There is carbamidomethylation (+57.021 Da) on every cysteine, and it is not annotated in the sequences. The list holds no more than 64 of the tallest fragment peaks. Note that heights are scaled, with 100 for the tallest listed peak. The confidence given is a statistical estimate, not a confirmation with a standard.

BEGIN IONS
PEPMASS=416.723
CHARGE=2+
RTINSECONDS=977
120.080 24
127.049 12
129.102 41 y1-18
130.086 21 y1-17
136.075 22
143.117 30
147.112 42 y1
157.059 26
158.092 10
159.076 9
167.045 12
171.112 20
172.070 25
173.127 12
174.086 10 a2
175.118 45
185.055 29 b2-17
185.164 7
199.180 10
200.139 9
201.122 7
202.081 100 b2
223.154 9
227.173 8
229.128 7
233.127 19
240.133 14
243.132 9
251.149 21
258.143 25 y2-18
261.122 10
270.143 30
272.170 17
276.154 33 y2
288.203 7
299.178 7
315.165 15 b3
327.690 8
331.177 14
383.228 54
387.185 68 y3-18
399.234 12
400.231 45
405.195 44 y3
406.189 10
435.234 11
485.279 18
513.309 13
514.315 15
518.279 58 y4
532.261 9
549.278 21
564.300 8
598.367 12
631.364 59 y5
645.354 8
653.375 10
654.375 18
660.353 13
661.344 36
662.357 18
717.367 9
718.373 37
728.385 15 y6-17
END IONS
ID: SNLIEEK
Probability correct: 98%
Modified residues: none
Formula: C35H61N9O14
Calculated monoisotopic mass: 831.4338 Da
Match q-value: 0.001
Neutral mass: 831.431 Da

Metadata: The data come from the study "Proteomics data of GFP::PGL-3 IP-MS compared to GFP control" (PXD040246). Organism(s): Caenorhabditis elegans. Recorded for this sample: material: embryos; treatment: heat stress (26 °C); extract: GFP-Trap immunoprecipitation. Digestion was done with trypsin. Mass spectrometer Orbitrap Exploris 480, fragmentation HCD.